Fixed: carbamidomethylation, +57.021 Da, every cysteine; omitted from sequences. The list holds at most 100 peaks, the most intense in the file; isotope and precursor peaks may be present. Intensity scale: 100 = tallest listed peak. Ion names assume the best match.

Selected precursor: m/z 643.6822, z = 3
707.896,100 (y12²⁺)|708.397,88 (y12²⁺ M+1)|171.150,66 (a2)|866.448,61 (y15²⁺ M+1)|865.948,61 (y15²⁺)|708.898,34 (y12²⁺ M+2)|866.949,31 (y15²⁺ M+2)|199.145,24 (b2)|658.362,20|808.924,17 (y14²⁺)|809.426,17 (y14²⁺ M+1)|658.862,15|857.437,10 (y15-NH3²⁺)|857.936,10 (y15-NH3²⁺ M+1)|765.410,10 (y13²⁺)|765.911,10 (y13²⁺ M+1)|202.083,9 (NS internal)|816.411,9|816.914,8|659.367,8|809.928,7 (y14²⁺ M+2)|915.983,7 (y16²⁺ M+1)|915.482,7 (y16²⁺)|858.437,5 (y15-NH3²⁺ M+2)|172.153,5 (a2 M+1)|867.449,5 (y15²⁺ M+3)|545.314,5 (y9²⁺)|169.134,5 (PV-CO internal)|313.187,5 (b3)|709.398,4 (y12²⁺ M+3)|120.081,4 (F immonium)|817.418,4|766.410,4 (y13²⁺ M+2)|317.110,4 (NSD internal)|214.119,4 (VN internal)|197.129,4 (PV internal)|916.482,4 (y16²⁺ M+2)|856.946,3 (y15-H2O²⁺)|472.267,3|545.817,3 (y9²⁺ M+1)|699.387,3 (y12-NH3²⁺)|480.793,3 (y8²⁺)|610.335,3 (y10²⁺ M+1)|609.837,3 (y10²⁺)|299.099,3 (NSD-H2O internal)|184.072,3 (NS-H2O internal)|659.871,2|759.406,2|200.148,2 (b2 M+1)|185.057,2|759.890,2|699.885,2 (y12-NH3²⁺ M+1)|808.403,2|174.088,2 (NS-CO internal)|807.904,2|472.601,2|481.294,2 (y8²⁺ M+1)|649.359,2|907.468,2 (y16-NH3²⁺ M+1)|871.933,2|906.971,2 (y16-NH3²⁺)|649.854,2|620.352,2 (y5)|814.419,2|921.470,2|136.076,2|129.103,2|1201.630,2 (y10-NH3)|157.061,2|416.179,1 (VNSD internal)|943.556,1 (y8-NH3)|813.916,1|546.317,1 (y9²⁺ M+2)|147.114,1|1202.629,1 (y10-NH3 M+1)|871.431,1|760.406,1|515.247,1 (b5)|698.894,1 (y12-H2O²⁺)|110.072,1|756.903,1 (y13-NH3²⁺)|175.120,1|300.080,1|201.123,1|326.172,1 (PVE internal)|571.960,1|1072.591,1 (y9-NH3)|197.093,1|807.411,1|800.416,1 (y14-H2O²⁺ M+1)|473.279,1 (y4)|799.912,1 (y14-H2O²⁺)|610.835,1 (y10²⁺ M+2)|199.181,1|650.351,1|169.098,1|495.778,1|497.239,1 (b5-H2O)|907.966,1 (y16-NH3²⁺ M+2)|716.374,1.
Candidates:
1. VVNSDPVEEAIRFAQRV 99%
Mass error: +6.8 ppm
Matched intensity: 85%
Bond coverage: 10 of 16
Protein's organism: Homo sapiens
Residues whose order the peaks leave open: P6-V7, A10-R12, A14-V17

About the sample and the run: Taxonomy: Homo sapiens. Sample conditions: method: Q Exactive, LC-MS/MS. Fragmentation: HCD.